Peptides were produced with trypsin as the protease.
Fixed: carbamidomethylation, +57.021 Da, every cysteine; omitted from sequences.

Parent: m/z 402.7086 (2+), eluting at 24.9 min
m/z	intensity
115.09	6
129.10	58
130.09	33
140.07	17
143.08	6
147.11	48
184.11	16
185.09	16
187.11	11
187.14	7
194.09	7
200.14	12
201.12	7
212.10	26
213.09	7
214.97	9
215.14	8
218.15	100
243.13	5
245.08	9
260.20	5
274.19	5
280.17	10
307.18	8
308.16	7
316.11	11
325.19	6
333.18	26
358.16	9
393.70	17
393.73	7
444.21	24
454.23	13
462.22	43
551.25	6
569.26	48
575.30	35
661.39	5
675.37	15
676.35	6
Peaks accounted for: y1-H2O 129.10, y1-NH3 130.09, y1 147.11, TI-CO internal 187.14, y2-H2O 200.14, y2-NH3 201.12, b2-H2O 212.10, b2-NH3 213.09, TI internal 215.14, y2 218.15, IQ(deam) internal 243.13, Q(deam)D internal 245.08, Q(deam)DA internal 316.11, b3-H2O 325.19, y3 333.18, IQ(deam)D internal 358.16, precursor-H2O 2+ 393.70, y4-H2O 444.21, b4-H2O 454.23, y4 462.22, b5-H2O 569.26, y5 575.30, y6 676.35
Sequence: QTIQ(deam)DAK
Reliability: 0.99
Next best: none found
Monoisotopic mass: 803.4025 Da
Intensity explained: 78%
Backbone bonds with an ion: 6 of 6
Order taken from the database: none